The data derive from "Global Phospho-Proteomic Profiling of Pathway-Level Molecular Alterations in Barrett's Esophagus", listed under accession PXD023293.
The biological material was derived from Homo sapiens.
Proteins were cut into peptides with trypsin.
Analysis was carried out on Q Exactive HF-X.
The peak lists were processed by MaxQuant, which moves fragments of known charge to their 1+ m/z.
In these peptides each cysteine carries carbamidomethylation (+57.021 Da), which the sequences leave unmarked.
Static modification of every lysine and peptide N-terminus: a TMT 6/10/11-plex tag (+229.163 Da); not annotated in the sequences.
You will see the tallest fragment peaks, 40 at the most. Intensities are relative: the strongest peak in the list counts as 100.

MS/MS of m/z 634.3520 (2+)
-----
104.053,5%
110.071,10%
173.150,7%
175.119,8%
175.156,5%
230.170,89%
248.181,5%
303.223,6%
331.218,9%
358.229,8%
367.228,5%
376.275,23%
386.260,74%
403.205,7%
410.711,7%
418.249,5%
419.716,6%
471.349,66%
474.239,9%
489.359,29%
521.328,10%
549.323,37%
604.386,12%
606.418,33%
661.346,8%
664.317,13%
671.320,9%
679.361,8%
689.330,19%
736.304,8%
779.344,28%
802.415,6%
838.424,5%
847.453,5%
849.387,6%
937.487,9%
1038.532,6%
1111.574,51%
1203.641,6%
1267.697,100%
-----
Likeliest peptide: TSMDDLK, 99%
Modifications: only the fixed ones; Molecular formula: C48[13C]8H96N10[15N]2O18S; Monoisotopic mass: 1266.6895 Da; Cleavages seen: 5 of 6; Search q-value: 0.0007; Protein's organism: Homo sapiens; Neutral mass: 1266.689 Da
Marked peaks:
-----
104.053,5% imm. M
110.071,10% ?
173.150,7% ?
175.119,8% ?
175.156,5% ?
230.170,89% tag ion
248.181,5% ?
303.223,6% a1
331.218,9% b1
358.229,8% ?
367.228,5% ?
376.275,23% y1
386.260,74% ?
403.205,7% ?
410.711,7% ?
418.249,5% b2
419.716,6% ?
471.349,66% y2-H2O
474.239,9% ?
489.359,29% y2
521.328,10% ?
549.323,37% ?
604.386,12% y3
606.418,33% ?
661.346,8% ?
664.317,13% b4
671.320,9% ?
679.361,8% ?
689.330,19% ?
736.304,8% ?
779.344,28% b5
802.415,6% ?
838.424,5% ?
847.453,5% ?
849.387,6% ?
937.487,9% y6
1038.532,6% ?
1111.574,51% ?
1203.641,6% ?
1267.697,100% precursor
-----